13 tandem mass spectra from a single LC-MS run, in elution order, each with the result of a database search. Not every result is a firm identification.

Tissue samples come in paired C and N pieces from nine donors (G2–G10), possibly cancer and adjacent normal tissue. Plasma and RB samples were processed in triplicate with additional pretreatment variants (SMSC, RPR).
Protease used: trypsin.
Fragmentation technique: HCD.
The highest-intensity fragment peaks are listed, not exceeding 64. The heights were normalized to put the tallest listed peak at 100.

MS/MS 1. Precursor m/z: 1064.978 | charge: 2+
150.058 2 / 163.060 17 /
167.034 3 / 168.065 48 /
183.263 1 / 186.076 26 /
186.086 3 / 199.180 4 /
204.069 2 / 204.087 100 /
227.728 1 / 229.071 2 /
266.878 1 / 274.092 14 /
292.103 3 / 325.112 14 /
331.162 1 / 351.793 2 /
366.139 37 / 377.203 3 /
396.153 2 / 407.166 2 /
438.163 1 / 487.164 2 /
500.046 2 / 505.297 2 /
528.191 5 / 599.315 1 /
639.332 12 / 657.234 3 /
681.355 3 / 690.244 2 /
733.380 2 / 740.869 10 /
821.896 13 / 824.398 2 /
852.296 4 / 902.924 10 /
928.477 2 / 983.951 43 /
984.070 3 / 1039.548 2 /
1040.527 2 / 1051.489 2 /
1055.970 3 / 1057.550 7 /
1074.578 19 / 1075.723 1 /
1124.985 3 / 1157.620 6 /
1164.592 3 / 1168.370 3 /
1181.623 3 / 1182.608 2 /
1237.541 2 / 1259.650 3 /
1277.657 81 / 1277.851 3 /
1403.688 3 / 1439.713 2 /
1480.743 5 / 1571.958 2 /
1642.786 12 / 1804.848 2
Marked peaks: ox HexNAc-2H2O (168.065), ox HexNAc-H2O (186.076), a(2) (199.180), ox HexNAc (204.087), ox HexHexNAc (366.139), y(3) (377.203), y(4) (505.297), ox Hex2HexNAc (528.191), Y1++ (639.332), b(6)-NH3 (681.355), y(6) (733.380), Y2++ (740.869), Y3++ (821.896), Y4++ (902.924), b(8) (928.477), Y5++ (983.951), Y0 (1074.578), Y1 (1277.657), Y2 (1480.743), Y3 (1642.786), Y4 (1804.848)
Ranked matches:
1) LIDNNKTEK, glycosylated (about 1054 Da of glycan, composition uncertain) (90%)

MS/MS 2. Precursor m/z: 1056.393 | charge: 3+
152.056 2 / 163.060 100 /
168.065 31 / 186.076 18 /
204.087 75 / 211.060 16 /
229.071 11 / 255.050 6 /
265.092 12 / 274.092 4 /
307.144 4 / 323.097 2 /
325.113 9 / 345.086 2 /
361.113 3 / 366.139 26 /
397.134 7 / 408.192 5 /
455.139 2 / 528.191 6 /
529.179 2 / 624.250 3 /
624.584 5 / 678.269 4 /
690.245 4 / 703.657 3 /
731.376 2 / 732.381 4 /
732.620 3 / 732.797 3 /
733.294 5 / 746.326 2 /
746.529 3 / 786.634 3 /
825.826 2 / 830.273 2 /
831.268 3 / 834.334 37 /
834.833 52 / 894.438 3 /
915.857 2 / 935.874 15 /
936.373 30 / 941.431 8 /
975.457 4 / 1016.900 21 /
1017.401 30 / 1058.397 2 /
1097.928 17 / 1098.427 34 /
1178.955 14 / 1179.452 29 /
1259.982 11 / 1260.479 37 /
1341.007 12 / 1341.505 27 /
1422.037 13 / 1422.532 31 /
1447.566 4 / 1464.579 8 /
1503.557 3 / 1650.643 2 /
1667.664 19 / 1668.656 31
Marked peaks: ox HexNAc-2H2O (168.065), ox HexNAc-H2O (186.076), ox HexNAc (204.087), y(2) (307.144), b(3)-H2O (345.086), ox HexHexNAc (366.139), y(3) (408.192), ox Hex2HexNAc (528.191), Y2+++ (624.250), Y2+++ iso1 (624.584), Y3+++ (678.269), Y0++ (732.797), Y0++ iso1 (733.294), b(7) (830.273), Y1++ (834.334), Y1++ iso1 (834.833), Y2++ (935.874), Y2++ iso1 (936.373), Y3++ (1016.900), Y3++ iso1 (1017.401), Y4++ (1097.928), Y4++ iso1 (1098.427), Y5++ (1178.955), Y5++ iso1 (1179.452), Y0 (1464.579), Y1 (1667.664), Y1 iso1 (1668.656)
Ranked matches:
1) DSC[Carbamidomethyl]ESNHNITC[Carbamidomethyl]K, glycosylated (about 1703 Da of glycan, composition uncertain) (90%)

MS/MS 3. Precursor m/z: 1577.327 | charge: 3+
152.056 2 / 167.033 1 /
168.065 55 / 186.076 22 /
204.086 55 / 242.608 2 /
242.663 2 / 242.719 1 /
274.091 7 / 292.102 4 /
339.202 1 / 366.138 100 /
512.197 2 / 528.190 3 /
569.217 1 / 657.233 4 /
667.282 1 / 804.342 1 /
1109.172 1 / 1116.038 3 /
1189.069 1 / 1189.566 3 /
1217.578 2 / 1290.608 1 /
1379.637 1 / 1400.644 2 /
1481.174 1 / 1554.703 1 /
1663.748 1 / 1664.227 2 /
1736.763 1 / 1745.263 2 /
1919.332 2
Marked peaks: nothing assigned
Ranked matches: no confident match

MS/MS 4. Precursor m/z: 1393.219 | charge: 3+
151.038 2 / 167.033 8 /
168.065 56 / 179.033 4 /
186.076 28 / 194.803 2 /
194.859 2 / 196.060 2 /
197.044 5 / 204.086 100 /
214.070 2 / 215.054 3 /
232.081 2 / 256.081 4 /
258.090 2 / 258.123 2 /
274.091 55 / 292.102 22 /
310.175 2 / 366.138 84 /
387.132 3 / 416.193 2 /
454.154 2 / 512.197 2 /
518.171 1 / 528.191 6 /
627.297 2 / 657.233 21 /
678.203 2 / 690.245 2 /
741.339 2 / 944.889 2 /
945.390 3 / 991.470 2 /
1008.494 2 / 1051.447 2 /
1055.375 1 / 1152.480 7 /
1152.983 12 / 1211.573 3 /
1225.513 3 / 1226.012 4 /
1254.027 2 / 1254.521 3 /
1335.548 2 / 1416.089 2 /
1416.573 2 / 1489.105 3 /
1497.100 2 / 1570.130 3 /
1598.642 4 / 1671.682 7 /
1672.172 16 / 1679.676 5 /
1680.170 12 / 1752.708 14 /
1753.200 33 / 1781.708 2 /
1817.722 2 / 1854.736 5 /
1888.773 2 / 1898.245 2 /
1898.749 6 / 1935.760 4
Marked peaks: ox HexNAc-2H2O (168.065), ox HexNAc-H2O (186.076), ox HexNAc (204.086), int PC[Carbamidomethyl] (258.090), b(2) (258.123), y(2) (310.175), ox HexHexNAc (366.138), int PC[Carbamidomethyl]E (387.132), b(4) (416.193), ox HexHexNAcFuc (512.197), int PC[Carbamidomethyl]EM (518.171), ox Hex2HexNAc (528.191), y(5) (627.297), int PC[Carbamidomethyl]EMC[Carbamidomethyl] (678.203), y(6) (741.339), y(9)-NH3 (991.470), y(9) (1008.494), Y1++ (1152.480), Y1++ iso1 (1152.983), Y1+Fuc++ (1225.513), Y1+Fuc++ iso1 (1226.012), Y2++ (1254.027), Y2++ iso1 (1254.521), Y5++ (1497.100)
Ranked matches:
1) AWGTPC[Carbamidomethyl]EMC[Carbamidomethyl]PAVNTSEYK, glycosylated (about 2077 Da of glycan, composition uncertain) (90%)

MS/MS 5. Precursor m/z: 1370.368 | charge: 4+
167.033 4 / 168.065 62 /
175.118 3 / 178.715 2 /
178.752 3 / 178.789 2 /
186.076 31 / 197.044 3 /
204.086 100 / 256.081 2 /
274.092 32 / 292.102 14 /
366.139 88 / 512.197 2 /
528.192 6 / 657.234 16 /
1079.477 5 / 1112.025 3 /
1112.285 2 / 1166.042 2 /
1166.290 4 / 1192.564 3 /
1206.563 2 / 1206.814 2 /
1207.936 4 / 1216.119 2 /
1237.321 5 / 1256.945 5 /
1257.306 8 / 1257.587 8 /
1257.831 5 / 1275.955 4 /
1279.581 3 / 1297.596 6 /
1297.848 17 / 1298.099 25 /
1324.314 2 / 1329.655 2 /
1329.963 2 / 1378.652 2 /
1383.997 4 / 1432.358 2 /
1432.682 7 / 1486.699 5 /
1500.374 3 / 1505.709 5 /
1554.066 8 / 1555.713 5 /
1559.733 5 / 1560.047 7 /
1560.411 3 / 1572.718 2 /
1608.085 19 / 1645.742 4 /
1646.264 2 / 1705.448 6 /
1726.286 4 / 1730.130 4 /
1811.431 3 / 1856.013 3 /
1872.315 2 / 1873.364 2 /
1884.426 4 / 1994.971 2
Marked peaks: nothing assigned
Ranked matches: no confident match

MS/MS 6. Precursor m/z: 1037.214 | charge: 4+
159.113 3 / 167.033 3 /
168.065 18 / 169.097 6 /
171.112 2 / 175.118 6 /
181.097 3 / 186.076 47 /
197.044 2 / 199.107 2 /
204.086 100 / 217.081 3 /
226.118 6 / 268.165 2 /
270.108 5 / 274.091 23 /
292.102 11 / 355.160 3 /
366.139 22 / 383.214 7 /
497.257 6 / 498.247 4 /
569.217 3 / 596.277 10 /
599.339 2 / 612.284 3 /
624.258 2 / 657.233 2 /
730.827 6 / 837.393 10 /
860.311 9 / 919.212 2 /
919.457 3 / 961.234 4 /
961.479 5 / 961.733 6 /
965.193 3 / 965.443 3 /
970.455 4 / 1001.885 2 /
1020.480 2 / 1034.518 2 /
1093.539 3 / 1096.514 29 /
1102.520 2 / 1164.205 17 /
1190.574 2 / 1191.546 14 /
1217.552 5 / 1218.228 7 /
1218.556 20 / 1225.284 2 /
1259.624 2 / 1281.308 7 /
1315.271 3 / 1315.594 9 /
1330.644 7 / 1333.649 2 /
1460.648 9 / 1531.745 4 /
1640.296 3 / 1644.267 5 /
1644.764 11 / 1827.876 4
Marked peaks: nothing assigned
Ranked matches: unknown

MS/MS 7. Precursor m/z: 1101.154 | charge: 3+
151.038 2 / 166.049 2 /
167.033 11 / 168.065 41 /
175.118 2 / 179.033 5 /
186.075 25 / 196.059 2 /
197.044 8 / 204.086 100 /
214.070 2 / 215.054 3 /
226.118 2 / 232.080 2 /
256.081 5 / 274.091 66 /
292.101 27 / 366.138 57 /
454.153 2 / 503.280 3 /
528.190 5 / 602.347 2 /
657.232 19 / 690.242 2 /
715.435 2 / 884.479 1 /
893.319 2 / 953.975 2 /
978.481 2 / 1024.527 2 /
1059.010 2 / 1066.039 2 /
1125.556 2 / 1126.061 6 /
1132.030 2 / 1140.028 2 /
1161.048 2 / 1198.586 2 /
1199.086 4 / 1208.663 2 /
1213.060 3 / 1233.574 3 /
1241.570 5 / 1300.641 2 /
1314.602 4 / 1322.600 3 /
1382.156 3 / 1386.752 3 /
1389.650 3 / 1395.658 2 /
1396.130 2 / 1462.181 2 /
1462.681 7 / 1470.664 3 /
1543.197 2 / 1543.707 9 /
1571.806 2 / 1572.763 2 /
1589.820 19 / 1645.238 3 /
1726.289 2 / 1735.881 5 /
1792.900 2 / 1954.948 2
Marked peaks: ox HexNAc-2H2O (168.065), ox HexNAc-H2O (186.075), ox HexNAc (204.086), ox HexHexNAc (366.138), y(4) (503.280), ox Hex2HexNAc (528.190), y(5) (602.347), y(6) (715.435), b(8) (884.479), Y4++ (1059.010), Y5++ (1140.028), Y0 (1386.752), Y1 (1589.820), Y1+Fuc (1735.881), Y2 (1792.900), Y3 (1954.948)
Ranked matches:
1) EVNDTLLVNELK plus an N-glycan near 1915 Da; its composition is open (90%)

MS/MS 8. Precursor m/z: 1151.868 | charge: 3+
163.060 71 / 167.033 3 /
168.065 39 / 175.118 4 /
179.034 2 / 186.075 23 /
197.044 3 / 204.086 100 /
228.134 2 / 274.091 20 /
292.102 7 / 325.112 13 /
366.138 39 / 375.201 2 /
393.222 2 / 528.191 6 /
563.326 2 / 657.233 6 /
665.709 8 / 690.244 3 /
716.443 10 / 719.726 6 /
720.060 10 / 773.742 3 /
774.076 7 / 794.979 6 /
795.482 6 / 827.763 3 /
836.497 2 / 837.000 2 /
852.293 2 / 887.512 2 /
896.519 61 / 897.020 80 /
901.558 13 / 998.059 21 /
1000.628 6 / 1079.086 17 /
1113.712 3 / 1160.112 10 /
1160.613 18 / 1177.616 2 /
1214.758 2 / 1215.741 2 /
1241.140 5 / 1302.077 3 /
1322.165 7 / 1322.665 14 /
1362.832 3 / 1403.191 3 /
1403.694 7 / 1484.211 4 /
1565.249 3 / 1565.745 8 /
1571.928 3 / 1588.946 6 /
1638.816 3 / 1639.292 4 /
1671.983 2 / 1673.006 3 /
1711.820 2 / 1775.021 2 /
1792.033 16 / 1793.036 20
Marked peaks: ox HexNAc-2H2O (168.065), y(1) (175.118), ox HexNAc-H2O (186.075), ox HexNAc (204.086), b(2) (228.134), ox HexHexNAc (366.138), b(3) (375.201), y(3) (393.222), ox Hex2HexNAc (528.191), Y2+++ (665.709), y(6) (716.443), Y3+++ (719.726), Y3+++ iso1 (720.060), Y4+++ (773.742), Y4+++ iso1 (774.076), Y0++ (794.979), Y0++ iso1 (795.482), Y5+++ (827.763), Y1++ (896.519), Y1++ iso1 (897.020), y(8) (901.558), Y2++ (998.059), y(9) (1000.628), Y3++ (1079.086), y(10) (1113.712), Y4++ (1160.112), Y4++ iso1 (1160.613), y(11) (1214.758), Y5++ (1241.140), Y0 (1588.946), Y1 (1792.033), Y1 iso1 (1793.036)
Ranked matches:
1) LNFTLVGKPLLAFR carrying about 1865 Da of N-glycan of unsettled composition (90%)

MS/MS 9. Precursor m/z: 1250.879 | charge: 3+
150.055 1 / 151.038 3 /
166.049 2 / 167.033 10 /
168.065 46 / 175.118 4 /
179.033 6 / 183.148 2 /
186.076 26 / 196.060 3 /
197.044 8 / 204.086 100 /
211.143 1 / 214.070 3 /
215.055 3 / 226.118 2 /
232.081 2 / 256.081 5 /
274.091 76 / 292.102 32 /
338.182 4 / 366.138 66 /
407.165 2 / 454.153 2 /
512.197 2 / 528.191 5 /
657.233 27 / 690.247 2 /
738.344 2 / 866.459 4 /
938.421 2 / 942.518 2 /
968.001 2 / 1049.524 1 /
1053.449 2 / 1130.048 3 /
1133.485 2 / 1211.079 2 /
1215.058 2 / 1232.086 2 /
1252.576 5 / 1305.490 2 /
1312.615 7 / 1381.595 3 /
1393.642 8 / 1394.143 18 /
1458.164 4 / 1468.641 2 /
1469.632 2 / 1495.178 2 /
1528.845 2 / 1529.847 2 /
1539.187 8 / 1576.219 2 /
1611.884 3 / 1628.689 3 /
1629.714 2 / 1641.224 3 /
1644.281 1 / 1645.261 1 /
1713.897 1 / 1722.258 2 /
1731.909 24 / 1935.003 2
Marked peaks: nothing assigned
Ranked matches: no confident match

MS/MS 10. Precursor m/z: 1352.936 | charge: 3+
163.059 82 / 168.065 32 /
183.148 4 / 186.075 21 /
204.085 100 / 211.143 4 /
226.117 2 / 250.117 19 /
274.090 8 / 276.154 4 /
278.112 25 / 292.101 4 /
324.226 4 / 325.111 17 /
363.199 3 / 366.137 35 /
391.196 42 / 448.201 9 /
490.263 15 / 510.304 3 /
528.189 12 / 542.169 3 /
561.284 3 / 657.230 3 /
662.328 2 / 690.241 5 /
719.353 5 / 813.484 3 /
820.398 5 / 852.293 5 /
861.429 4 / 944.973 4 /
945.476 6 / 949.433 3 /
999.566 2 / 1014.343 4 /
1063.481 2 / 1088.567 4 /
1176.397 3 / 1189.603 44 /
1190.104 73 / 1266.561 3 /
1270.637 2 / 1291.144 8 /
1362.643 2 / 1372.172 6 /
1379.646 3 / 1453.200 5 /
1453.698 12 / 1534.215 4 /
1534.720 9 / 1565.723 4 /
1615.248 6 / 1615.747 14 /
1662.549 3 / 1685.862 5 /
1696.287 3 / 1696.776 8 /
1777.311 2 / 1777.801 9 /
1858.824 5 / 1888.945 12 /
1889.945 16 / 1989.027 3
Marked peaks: ox HexNAc-2H2O (168.065), int PI-CO (183.148), ox HexNAc-H2O (186.075), ox HexNAc (204.085), int PI (211.143), a(2) (250.117), ox NeuAc-H2O (274.090), y(2) (276.154), b(2) (278.112), ox NeuAc (292.101), int PIL (324.226), a(3) (363.199), ox HexHexNAc (366.137), b(3) (391.196), y(4) (448.201), b(4) (490.263), int PILW (510.304), ox Hex2HexNAc (528.189), y(5) (561.284), ox HexHexNAcNeuAc (657.230), y(6) (662.328), y(7) (719.353), b(7) (813.484), y(8) (820.398), y(9) (949.433), b(8) (999.566), y(10) (1063.481), Y1++ (1189.603), Y1++ iso1 (1190.104), Y2++ (1291.144), y(12) (1362.643), Y3++ (1372.172), Y4++ (1453.200), Y4++ iso1 (1453.698), Y5++ (1534.215), Y5++ iso1 (1534.720), y(15) (1685.862)
Ranked matches:
1) NYIVPILWLNETGTIGDEK carrying about 1882 Da of N-glycan of unsettled composition (90%)

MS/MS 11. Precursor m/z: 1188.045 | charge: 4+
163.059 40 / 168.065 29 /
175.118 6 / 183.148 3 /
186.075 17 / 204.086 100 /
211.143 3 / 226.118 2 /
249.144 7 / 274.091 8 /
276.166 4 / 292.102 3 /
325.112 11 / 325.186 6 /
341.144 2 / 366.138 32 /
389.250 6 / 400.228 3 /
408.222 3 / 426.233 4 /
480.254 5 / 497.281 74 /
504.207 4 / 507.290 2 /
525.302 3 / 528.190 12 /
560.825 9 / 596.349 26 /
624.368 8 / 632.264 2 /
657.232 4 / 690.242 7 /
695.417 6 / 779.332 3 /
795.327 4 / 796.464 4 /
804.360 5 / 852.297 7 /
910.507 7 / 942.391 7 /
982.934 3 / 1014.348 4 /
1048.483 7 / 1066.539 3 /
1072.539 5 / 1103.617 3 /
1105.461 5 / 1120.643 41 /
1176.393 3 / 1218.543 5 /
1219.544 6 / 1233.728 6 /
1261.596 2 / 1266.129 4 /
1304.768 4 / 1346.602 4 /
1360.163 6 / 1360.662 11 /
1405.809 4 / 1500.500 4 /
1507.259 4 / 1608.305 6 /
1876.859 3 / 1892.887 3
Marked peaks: nothing assigned
Ranked matches: unidentified

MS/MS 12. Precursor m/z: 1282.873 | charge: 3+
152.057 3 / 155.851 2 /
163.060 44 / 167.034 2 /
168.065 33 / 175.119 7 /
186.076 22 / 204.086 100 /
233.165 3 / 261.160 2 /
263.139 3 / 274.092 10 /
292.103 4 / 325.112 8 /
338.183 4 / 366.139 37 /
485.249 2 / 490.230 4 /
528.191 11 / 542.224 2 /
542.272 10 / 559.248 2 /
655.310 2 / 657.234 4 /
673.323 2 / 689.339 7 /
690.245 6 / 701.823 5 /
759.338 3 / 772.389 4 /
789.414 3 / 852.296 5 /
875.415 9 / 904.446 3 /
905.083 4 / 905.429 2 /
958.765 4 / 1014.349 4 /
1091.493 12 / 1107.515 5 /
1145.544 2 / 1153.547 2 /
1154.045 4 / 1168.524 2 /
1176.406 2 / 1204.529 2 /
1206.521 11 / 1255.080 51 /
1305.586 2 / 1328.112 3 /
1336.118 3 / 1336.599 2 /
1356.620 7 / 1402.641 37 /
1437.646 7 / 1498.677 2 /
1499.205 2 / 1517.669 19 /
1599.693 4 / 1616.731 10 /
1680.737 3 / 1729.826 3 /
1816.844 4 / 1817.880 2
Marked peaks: ox HexNAc-2H2O (168.065), y(1) (175.119), ox HexNAc-H2O (186.076), ox HexNAc (204.086), a(2) (233.165), b(2) (261.160), y(2) (338.183), ox HexHexNAc (366.139), y(3) (485.249), b(4) (490.230), ox Hex2HexNAc (528.191), y(4) (542.272), b(5)-H2O (559.248), b(6)-NH3 (673.323), y(5) (689.339), y(11)++ (701.823), y(12)++ (759.338), b(7)-NH3 (772.389), b(7) (789.414), y(6) (875.415), b(8) (904.446), Y3+++ (958.765), y(8) (1091.493), Y0++ (1153.547), Y0++ iso1 (1154.045), y(9) (1206.521), Y1++ (1255.080), y(10) (1305.586), Y2++ (1356.620), y(11) (1402.641), Y3++ (1437.646), y(12) (1517.669), y(13) (1616.731), y(14) (1729.826), y(15) (1816.844)
Ranked matches:
1) FLNDSIVDPVDSEWFGFYR plus an N-glycan near 1541 Da; its composition is open (90%)

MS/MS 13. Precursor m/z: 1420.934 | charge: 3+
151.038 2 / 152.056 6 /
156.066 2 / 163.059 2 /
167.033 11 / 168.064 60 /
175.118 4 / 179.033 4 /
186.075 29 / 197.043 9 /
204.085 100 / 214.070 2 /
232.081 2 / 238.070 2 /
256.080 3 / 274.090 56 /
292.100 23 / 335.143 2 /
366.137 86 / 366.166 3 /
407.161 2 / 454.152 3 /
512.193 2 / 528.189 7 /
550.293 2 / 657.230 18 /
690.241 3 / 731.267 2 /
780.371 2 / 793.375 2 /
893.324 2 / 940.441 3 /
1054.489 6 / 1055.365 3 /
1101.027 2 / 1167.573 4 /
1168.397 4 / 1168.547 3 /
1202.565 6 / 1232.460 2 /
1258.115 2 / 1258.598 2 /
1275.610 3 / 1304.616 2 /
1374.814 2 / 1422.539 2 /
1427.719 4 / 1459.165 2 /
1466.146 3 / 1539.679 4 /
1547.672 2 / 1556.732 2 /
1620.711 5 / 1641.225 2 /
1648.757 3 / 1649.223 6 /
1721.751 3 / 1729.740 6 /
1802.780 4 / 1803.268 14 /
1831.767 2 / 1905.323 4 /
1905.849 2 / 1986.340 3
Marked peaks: ox HexNAc-2H2O (168.064), y(1) (175.118), ox HexNAc-H2O (186.075), ox HexNAc (204.085), ox NeuAc-H2O (274.090), ox NeuAc (292.100), ox HexHexNAc (366.137), ox HexHexNAcFuc (512.193), ox Hex2HexNAc (528.189), y(4) (550.293), ox HexHexNAcNeuAc (657.230), y(6) (793.375), y(7) (940.441), y(8) (1054.489), Y0++ (1101.027), y(9) (1167.573), Y1++ (1202.565), y(11) (1427.719), Y4++ (1466.146)
Ranked matches:
1) ISDN[Glycan:HexNAc4Hex5Fuc1NeuAc1]NTEFLLNFNEFIDR (90%)
Elemental formula: C177H274N30O90
Cleavages seen: 7 of 17